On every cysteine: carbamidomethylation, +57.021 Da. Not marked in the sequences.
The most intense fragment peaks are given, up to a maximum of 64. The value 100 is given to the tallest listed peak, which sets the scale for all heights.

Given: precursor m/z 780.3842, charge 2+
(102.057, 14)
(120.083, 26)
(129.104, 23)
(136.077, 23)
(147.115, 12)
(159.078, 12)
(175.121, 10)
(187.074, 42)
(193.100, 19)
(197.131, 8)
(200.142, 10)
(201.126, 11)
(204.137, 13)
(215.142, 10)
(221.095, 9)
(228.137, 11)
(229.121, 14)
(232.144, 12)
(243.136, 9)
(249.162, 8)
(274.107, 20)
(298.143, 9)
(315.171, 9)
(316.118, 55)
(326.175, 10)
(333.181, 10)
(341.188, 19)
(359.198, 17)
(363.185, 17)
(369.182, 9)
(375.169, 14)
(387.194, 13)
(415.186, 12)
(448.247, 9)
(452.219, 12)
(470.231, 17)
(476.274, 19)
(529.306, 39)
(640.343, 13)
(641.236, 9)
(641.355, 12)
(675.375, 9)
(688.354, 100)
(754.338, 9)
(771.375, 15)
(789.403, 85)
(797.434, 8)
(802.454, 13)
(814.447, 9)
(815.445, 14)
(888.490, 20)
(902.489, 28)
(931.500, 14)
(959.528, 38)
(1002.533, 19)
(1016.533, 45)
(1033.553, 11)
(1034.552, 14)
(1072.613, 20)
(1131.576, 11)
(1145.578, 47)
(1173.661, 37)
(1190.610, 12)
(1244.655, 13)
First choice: GEEVENLTPDIMGR
Match confidence: high, 99%
Could also be: none found
PTMs: none | Calculated mass: 1558.7297 Da | Matched intensity: 51% | Bonds covered: 11 of 13 | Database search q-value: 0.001 | Species: Carnobacterium maltaromaticum | Cleavage: one end was not made by the enzyme | Order not fixed by the main ion series: G1-E2, P9-D10
Peak annotations:
(102.057, 14) (imm E)
(120.083, 26) (none)
(129.104, 23) (none)
(136.077, 23) (none)
(147.115, 12) (none)
(159.078, 12) (a2)
(175.121, 10) (y1)
(187.074, 42) (b2)
(193.100, 19) (none)
(197.131, 8) (LT-18 internal)
(200.142, 10) (NL-28 internal)
(201.126, 11) (EV-28 internal)
(204.137, 13) (none)
(215.142, 10) (LT internal)
(221.095, 9) (none)
(228.137, 11) (NL internal)
(229.121, 14) (EV internal)
(232.144, 12) (y2)
(243.136, 9) (none)
(249.162, 8) (none)
(274.107, 20) (none)
(298.143, 9) (none)
(315.171, 9) (none)
(316.118, 55) (b3)
(326.175, 10) (PDI internal)
(333.181, 10) (none)
(341.188, 19) (none)
(359.198, 17) (none)
(363.185, 17) (y3)
(369.182, 9) (none)
(375.169, 14) (none)
(387.194, 13) (a4)
(415.186, 12) (b4)
(448.247, 9) (none)
(452.219, 12) (none)
(470.231, 17) (none)
(476.274, 19) (y4)
(529.306, 39) (none)
(640.343, 13) (none)
(641.236, 9) (none)
(641.355, 12) (none)
(675.375, 9) (none)
(688.354, 100) (y6)
(754.338, 9) (b7-17)
(771.375, 15) (p-18^2+)
(789.403, 85) (y7)
(797.434, 8) (none)
(802.454, 13) (none)
(814.447, 9) (none)
(815.445, 14) (none)
(888.490, 20) (none)
(902.489, 28) (y8)
(931.500, 14) (none)
(959.528, 38) (none)
(1002.533, 19) (none)
(1016.533, 45) (y9)
(1033.553, 11) (none)
(1034.552, 14) (none)
(1072.613, 20) (none)
(1131.576, 11) (none)
(1145.578, 47) (y10)
(1173.661, 37) (none)
(1190.610, 12) (none)
(1244.655, 13) (y11)

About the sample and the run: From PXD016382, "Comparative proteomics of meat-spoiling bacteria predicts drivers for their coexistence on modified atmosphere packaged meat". Sample details: material: bacterial cells; medium: meat simulation medium; time: exponential growth phase. Proteins were subjected to digestion with trypsin. The instrument in this experiment was Q Exactive HF-X; ions were fragmented by HCD.